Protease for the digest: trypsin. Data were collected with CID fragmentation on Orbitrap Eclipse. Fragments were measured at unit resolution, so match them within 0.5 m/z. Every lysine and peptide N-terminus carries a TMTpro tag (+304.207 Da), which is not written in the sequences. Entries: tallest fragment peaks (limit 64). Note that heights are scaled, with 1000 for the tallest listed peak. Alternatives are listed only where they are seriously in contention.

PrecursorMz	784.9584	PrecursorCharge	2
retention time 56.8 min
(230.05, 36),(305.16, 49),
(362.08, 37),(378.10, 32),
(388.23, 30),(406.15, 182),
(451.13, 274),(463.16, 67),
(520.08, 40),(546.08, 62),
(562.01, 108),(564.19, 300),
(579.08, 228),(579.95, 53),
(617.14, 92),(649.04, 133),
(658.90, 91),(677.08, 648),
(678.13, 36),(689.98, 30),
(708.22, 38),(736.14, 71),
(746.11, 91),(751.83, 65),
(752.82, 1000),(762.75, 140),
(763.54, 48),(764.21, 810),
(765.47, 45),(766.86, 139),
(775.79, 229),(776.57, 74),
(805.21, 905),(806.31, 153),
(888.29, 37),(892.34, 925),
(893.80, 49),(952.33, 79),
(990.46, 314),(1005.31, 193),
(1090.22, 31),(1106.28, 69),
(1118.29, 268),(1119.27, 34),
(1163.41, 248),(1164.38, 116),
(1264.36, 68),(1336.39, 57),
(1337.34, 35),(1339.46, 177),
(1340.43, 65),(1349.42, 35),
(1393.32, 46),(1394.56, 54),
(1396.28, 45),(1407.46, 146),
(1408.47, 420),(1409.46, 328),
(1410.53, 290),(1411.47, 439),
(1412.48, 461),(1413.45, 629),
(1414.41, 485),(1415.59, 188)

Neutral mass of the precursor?
A neutral mass of 1567.902 Da follows from (m/z − 1.00728) × 2.

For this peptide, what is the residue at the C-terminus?
That is lysine (K).

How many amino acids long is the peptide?
A total of 9 residues.

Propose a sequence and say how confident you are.
TGTISPEQK
Estimated confidence: near certain

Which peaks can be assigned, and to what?
451.13 y1, 579.08 y2, 708.22 y3, 805.21 y4, 892.34 y5, 1005.31 y6, 1106.28 y7, 1163.41 y8, 406.15 b1, 463.16 b2, 564.19 b3, 677.08 b4, 764.21 b5, 990.46 b7, 1118.29 b8, 562.01 y2-NH3, 546.08 b3-H2O, 746.11 b5-H2O, 378.10 a1, 736.14 a5, 775.79 precursor-H2O++, 579.95 y2 M+1, 678.13 b4 M+1, 806.31 y4 M+1, 1119.27 b8 M+1, 1164.38 y8 M+1

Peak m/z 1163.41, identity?
For m/z 1163.41, the assignment is y8: the last 8 residues (GTISPEQK), charge 1+.

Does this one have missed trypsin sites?
None.

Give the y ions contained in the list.
y1, y2, y3, y4, y5, y6, y7 and y8.